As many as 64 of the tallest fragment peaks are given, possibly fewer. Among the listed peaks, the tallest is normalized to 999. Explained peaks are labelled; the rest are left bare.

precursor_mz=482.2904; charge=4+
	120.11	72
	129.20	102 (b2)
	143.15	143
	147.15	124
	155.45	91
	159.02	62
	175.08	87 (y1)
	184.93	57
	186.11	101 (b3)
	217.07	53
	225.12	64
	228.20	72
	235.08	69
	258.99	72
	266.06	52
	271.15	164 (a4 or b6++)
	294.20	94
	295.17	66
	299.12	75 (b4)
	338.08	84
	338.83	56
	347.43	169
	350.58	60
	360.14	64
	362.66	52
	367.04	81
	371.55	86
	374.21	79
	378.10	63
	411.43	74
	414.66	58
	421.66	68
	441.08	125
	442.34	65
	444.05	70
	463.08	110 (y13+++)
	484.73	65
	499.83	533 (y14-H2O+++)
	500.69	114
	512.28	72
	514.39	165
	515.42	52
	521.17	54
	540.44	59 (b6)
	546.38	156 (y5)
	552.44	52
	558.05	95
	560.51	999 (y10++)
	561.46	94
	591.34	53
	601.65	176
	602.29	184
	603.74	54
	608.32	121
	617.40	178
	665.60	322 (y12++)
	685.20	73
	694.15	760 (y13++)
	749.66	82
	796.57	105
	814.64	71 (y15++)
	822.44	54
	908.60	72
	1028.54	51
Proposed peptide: AGGLLQGPLPHLLIASGRR
Confidence in the match: 99%
Modified residues: none; Explained intensity: 45%; Bonds covered: 8 of 18; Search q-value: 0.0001; Measured neutral mass: 1925.132 Da; Order not fixed by the main ion series: A1-G2, L5-Q6, P8-L9, P10-I14, A15-R18

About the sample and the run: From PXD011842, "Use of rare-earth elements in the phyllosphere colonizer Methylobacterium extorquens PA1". The sample material stems from Methylorubrum extorquens PA1. Sample details: strain: PA1; material: bacterial cells. Proteins were digested with trypsin. Spectra were acquired by HCD fragmentation; the instrument was Orbitrap Fusion. Fragment tolerance: 0.5 m/z.